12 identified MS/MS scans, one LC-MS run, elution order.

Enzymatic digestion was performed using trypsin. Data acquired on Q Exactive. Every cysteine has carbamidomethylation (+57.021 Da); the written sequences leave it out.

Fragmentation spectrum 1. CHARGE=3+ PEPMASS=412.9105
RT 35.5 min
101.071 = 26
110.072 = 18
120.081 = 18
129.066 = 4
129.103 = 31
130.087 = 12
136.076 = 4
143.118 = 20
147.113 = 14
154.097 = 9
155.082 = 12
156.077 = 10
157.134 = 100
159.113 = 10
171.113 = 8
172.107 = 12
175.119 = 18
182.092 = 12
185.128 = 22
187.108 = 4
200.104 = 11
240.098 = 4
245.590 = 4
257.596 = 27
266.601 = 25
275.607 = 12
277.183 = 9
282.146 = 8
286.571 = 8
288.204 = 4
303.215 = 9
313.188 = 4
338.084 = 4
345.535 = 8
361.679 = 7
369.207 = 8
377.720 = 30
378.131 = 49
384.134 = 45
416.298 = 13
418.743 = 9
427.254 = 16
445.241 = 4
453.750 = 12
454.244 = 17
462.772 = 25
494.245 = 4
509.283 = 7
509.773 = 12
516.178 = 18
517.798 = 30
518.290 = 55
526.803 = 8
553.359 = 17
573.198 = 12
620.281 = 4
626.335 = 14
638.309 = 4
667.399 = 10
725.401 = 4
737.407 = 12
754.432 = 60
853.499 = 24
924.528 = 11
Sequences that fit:
  ALQAVSNHLRK [near certain, 99%]
Mods: none
Mass error: -0.1 ppm
Bonds covered: 9 of 10
Fragment annotation: a2 (157.134), y6 (754.432), y9-17^2 (518.290), y1-18 (129.103), y6^2 (377.720), y9-18^2 (517.798), immonium Q (101.071), y8^2 (462.772), y7 (853.499), b2 (185.128), internal-AV-28 (143.118), immonium H (110.072), y4 (553.359), y7^2 (427.254), y1 (147.113), y3 (416.298), internal-QA-28 (172.107), y6-17 (737.407), y1-17 (130.087), internal-QA (200.104), y5 (667.399), internal-VS-28 (159.113), y4^2 (277.183), y2 (303.215), y7-17^2 (418.743), y6-17^2 (369.207), y9^2 (526.803), internal-AV (171.113), b3 (313.188), internal-VS (187.108)

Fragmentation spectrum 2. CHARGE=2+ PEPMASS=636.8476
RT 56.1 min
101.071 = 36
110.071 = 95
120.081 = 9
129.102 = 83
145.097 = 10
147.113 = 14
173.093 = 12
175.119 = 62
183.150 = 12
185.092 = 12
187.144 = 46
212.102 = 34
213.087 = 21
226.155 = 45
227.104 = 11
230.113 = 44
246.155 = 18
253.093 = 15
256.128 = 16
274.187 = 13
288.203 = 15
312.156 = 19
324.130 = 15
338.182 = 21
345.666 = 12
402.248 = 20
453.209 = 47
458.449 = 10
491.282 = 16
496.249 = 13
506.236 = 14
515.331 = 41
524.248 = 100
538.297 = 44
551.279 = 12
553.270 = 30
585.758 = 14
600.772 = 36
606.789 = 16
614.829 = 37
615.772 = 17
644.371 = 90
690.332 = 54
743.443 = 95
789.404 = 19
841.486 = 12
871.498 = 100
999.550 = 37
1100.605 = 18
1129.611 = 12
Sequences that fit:
  ATTQQVEIQVR [near certain, 99%]
Mods: none
Mass error: -2.1 ppm
Bonds covered: 9 of 10
Fragment annotation: y7 (871.498), y6 (743.443), y5 (644.371), y1 (175.119), y4 (515.331), y8 (999.550), immonium Q (101.071), y3 (402.248), y9 (1100.605), b3-18 (256.128), y8-18^2 (491.282), y2 (274.187), b2 (173.093), a2 (145.097)

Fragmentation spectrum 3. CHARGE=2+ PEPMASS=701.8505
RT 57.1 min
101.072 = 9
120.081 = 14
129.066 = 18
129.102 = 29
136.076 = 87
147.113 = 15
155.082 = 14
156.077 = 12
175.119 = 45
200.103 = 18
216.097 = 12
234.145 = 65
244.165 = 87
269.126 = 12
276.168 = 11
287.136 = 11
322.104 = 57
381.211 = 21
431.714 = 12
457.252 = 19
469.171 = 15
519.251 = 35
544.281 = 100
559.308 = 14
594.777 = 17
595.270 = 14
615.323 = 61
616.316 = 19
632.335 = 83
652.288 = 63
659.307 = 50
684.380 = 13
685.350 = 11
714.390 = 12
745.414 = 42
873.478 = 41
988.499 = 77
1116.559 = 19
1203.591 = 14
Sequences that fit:
  AGASQDQILNETR [near certain, 99%]
Mods: none
Mass error: +1.2 ppm
Bonds covered: 10 of 12
Fragment annotation: y5 (632.335), y8 (988.499), y1 (175.119), y6 (745.414), y7 (873.478), y4 (519.251), y9 (1116.559), b2 (129.066), b3 (200.103), y10 (1203.591), internal-GAS (216.097), b4-18 (269.126), b4 (287.136), y2 (276.168), a2 (101.072)

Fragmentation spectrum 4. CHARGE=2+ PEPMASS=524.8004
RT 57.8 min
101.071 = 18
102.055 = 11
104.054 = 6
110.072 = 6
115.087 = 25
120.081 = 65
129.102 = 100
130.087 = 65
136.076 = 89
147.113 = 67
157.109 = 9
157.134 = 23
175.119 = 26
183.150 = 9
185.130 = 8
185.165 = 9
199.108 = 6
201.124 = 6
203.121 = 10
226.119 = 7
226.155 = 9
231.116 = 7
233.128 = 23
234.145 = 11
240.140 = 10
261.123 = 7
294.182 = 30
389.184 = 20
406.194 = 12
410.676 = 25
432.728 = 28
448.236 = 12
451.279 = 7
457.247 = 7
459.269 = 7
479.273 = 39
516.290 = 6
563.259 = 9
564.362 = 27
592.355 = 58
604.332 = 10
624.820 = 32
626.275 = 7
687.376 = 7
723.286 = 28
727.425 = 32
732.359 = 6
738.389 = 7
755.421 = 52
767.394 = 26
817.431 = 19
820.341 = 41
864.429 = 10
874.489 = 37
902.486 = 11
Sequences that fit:
  RPPQIYFK [very likely, 95%]
Mods: none
Mass error: -0.3 ppm
Bonds covered: 4 of 7
Protein match: Developmentally-regulated GTP-binding protein (SHCRBa_032_N13_F_120, A0A059Q004)
Residues: 173-180
Fragment annotation: y1-18 (129.102), immonium Y (136.076), y1 (147.113), immonium F (120.081), y1-17 (130.087), b5 (592.355), b6 (755.421), b4 (479.273), a7 (874.489), a6 (727.425), y2 (294.182), a5 (564.362), immonium Q (101.071), b7 (902.486), b4^2 (240.140), internal-PQ (226.119), y3 (457.247), a4 (451.279), b6-17 (738.389), precursor-17^2 (516.290)

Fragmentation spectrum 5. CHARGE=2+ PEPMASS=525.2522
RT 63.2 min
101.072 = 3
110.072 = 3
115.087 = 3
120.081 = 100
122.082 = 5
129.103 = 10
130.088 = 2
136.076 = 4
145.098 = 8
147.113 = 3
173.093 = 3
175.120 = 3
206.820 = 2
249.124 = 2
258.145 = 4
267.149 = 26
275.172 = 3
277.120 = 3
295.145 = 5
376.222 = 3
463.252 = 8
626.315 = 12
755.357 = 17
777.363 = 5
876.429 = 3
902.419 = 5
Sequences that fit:
  FFEYSTQK [near certain, 99%]
Mods: none
Mass error: +3.1 ppm
Bonds covered: 7 of 7
Fragment annotation: immonium F (120.081), a2 (267.149), y6 (755.357), y5 (626.315), y1-18 (129.103), y4 (463.252), b2 (295.145), y7 (902.419), immonium Y (136.076), y2-17 (258.145), y3 (376.222), y2 (275.172), immonium Q (101.072), internal-FE (277.120), y1 (147.113), y1-17 (130.088), internal-FE-28 (249.124)

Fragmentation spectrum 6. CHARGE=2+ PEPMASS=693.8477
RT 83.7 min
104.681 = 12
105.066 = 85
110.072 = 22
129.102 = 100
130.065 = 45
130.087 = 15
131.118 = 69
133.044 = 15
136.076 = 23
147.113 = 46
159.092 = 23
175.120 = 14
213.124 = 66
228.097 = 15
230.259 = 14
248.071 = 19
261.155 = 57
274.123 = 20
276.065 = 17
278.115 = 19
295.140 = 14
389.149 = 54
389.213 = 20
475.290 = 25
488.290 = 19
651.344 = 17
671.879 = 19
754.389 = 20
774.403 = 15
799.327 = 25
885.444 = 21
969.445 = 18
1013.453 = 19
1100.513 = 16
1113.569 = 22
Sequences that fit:
  LCDLCHITLNK [near certain, 99%]
Mods: only the fixed ones
Mass error: +0.9 ppm
Bonds covered: 7 of 10
Fragment annotation: y1-18 (129.102), y2 (261.155), b3 (389.149), y1 (147.113), b6 (799.327), y4 (475.290), immonium H (110.072), y9 (1113.569), b2 (274.123), b8 (1013.453), y1-17 (130.087), immonium C(cam) (133.044)

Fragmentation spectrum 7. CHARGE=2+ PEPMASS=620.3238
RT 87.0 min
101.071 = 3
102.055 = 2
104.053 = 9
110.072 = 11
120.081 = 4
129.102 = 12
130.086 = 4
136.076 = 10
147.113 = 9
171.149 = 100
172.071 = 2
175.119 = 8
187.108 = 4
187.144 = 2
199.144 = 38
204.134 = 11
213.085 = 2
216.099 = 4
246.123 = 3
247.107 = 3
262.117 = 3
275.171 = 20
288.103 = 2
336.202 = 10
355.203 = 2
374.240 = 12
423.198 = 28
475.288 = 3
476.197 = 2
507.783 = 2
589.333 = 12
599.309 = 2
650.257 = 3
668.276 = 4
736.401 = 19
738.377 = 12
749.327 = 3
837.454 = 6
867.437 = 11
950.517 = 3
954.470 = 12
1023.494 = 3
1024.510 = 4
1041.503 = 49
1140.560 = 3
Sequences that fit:
  VVSSMFNTVAGK [near certain, 99%]
Mods: none
Mass error: +0.1 ppm
Bonds covered: 10 of 11
Fragment annotation: a2 (171.149), y10 (1041.503), b2 (199.144), y3 (275.171), y7 (736.401), y9 (954.470), y6 (589.333), y4 (374.240), y1-18 (129.102), y8 (867.437), y2 (204.134), immonium M (104.053), y1 (147.113), y1-17 (130.086), immonium F (120.081), y2-17 (187.108), internal-NT (216.099), y5 (475.288), internal-FN (262.117), y10-18 (1023.494)

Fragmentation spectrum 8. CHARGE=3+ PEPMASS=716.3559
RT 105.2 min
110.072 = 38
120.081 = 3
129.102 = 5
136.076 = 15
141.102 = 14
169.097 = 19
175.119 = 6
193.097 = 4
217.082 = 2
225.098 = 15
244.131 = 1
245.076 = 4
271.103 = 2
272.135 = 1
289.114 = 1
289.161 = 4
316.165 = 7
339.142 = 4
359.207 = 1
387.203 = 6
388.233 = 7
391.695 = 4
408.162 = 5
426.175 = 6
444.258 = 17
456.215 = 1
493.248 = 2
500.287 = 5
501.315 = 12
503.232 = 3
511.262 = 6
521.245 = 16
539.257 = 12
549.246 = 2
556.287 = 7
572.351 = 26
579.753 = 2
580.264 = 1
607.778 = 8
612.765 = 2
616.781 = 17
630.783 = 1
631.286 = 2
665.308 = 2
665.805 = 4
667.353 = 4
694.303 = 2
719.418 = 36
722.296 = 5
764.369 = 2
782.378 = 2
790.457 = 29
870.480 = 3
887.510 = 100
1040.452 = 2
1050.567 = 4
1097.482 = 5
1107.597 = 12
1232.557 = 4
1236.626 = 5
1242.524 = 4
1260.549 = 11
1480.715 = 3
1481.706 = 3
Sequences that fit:
  HSNSIKDEEGYPAFALVNR [near certain, 99%]
Mods: none
Mass error: +0.7 ppm
Bonds covered: 17 of 18
Fragment annotation: y8 (887.510), immonium H (110.072), y6 (719.418), y7 (790.457), y5 (572.351), internal-PA (169.097), y8^2 (444.258), b5-18 (521.245), b2 (225.098), immonium Y (136.076), internal-PA-28 (141.102), y4 (501.315), y10 (1107.597), b5 (539.257), b11 (1260.549), internal-PAF (316.165), y3 (388.233), y1 (175.119), b4 (426.175), internal-PAFA (387.203), a5 (511.262), b4-18 (408.162), internal-PAFAL (500.287), y11 (1236.626), b10 (1097.482), y9 (1050.567), internal-DE (245.076), b3 (339.142), b7^2 (391.695), y2 (289.161), a11 (1232.557), b11-18 (1242.524), b6 (667.353), immonium F (120.081), y8-17 (870.480), y13+i (1481.706), y13 (1480.715), b10^2 (549.246), b9 (1040.452), b11^2+i (631.286), b7 (782.378), b7-18 (764.369), internal-DE-28 (217.082), internal-SNS-18 (271.103), internal-KD (244.131), y2-17 (272.135), internal-SNS (289.114), b8^2 (456.215), b11^2 (630.783)

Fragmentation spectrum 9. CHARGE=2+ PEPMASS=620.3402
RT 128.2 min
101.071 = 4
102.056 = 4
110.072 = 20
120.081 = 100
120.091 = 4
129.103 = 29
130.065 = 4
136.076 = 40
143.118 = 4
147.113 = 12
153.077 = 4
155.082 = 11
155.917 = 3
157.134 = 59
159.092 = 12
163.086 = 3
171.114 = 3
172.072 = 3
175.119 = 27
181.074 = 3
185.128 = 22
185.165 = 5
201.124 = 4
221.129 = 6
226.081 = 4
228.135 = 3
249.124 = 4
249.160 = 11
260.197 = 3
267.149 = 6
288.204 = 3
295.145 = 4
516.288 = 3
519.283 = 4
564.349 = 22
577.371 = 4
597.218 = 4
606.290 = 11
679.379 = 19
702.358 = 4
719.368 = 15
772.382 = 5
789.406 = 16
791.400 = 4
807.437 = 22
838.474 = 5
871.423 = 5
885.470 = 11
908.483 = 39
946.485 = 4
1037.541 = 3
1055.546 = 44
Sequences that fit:
  AIFTQDYILR [near certain, 99%]
Mods: none
Mass error: -0.1 ppm
Bonds covered: 7 of 9
Fragment annotation: immonium F (120.081), a2 (157.134), y8 (1055.546), immonium Y (136.076), y7 (908.483), y1 (175.119), y4 (564.349), b2 (185.128), y6 (807.437), y5 (679.379), internal-FT-28 (221.129), internal-FT (249.124), immonium Q (101.071), y8-18 (1037.541), y2 (288.204)

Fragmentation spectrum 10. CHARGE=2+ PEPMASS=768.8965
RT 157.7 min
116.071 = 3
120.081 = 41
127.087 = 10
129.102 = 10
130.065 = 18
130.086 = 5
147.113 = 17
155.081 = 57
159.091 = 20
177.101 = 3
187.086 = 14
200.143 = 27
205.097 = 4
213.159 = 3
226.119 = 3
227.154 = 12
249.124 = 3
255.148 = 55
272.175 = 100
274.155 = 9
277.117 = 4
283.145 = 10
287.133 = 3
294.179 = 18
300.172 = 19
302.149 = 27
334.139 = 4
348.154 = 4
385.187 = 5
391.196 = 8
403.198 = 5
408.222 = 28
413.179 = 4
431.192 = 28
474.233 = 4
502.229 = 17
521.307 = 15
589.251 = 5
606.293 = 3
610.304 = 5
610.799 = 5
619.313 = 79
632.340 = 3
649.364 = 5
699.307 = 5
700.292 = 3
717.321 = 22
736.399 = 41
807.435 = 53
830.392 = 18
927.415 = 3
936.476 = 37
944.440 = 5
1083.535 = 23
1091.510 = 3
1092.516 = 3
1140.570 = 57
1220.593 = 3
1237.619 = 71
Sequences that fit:
  WLPGFEASQINFK [near certain, 99%]
Mods: none
Mass error: +0.8 ppm
Bonds covered: 11 of 12
Fragment annotation: a2 (272.175), y11^2 (619.313), y11 (1237.619), y10 (1140.570), internal-PG (155.081), y7 (807.435), y6 (736.399), immonium F (120.081), y8 (936.476), y3 (408.222), internal-PGFE (431.192), internal-PGF (302.149), y9 (1083.535), immonium W (159.091), b2 (300.172), y2 (294.179), internal-PGFEA (502.229), y1 (147.113), y4 (521.307), y1-18 (129.102), internal-PG-28 (127.087), y3-17 (391.196), y1-17 (130.086), y5 (649.364), y11-17^2 (610.799), y11-18^2 (610.304), internal-FE (277.117), internal-GF (205.097), internal-GFE (334.139), internal-FEA (348.154), internal-GF-28 (177.101), y11-17 (1220.593), internal-ASQ (287.133), y5-17 (632.340), internal-FE-28 (249.124)

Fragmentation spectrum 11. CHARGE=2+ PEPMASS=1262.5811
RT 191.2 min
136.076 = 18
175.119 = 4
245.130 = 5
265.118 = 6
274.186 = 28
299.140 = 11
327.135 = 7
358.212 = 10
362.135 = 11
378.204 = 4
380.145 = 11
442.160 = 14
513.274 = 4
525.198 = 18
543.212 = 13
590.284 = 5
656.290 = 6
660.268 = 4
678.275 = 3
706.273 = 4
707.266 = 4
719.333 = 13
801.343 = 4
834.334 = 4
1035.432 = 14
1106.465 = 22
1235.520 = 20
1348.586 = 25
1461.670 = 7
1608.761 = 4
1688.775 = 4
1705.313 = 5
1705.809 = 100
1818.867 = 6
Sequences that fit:
  YYDTYLPFLLEASNDENSDVR [near certain, 99%]
Mods: none
Mass error: +1.4 ppm
Bonds covered: 15 of 20
Fragment annotation: y15 (1705.809), y2 (274.186), y12 (1348.586), y10 (1106.465), y11 (1235.520), b4-18 (525.198), immonium Y (136.076), y9 (1035.432), b3 (442.160), y6 (719.333), b4 (543.212), internal-YDT-18 (362.135), a2 (299.140), internal-YDT (380.145), internal-LPF (358.212), y13 (1461.670), b2 (327.135), y16 (1818.867), internal-TY (265.118), internal-PF (245.130), y5 (590.284), internal-TYL (378.204), y15-17 (1688.775), y14 (1608.761), y1 (175.119), b6-18 (801.343), b5 (706.273), a5 (678.275)

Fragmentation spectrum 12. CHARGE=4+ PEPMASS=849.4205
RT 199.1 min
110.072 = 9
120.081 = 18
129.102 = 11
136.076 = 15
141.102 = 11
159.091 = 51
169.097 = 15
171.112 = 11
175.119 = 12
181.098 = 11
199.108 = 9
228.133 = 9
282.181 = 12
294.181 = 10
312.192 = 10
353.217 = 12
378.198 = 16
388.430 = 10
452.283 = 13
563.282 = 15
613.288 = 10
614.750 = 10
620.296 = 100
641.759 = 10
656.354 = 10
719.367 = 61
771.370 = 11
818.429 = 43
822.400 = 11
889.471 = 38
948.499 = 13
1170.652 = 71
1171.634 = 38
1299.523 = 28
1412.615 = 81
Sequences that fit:
  ACTALGDHGEESALPTLWDSLPAIAVVGGQSSGK [very likely, 90%]
Mods: only the fixed ones
Mass error: +0.5 ppm
Bonds covered: 10 of 33
Protein match: Dynamin-related protein (SHCRBa_165_I15_R_180, A0A059Q333)
Residues: 14-47
Fragment annotation: y7 (620.296), b14 (1412.615), y13 (1170.652), y8 (719.367), immonium W (159.091), y9 (818.429), y10 (889.471), b13 (1299.523), y4 (378.198), internal-PA (169.097), y6 (563.282), internal-PAIAV (452.283), internal-ALP (282.181), internal-PAIA (353.217), internal-PT-18 (181.098), internal-LG (171.112), internal-PA-28 (141.102), y1-18 (129.102), b12^2 (614.750), internal-LPT-18 (294.181), internal-LPT (312.192), immonium H (110.072), internal-PT (199.108)